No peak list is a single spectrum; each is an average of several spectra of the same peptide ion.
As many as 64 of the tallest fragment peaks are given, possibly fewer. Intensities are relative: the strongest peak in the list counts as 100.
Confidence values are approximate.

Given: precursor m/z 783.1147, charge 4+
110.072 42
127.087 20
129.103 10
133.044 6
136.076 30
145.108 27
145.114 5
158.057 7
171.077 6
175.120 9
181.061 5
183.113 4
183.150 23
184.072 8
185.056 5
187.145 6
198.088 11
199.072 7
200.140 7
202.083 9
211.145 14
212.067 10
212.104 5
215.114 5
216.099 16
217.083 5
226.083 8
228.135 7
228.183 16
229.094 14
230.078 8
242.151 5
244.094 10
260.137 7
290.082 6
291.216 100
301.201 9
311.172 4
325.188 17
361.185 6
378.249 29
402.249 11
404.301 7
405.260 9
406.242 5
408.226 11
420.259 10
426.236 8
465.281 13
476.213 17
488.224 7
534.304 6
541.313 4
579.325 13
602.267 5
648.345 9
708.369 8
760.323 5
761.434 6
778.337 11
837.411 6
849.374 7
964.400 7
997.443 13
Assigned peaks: y1 at 291.22; y2 at 378.25; y3 at 465.28; y4 at 579.33; y5 at 708.37; y6 at 837.41; y7 at 997.44; b2 at 361.19; b3 at 476.21; b6 at 778.34; b7 at 849.37; b8 at 964.40; b6-H2O at 760.32; internal PIN at 325.19; internal PINT at 426.24; Imm-C(cam) at 133.04; cleaved tag at 145.11
Leading candidate: [+144.1021]-TDDSTNADSNNTTIPINTIC[+57.0215]EENSSK[+144.1021], probability 90%
Formula: C119[13C]6H205N35[15N]2O54S | Calculated mass: 3128.4295 Da | Explained intensity: 40% | Backbone bonds with an ion: 12 of 25 | Residues whose order the peaks leave open: T1-D2, S4-N6, S9-I19

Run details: This one is from Plasmodium falciparum. Fragmentation: HCD.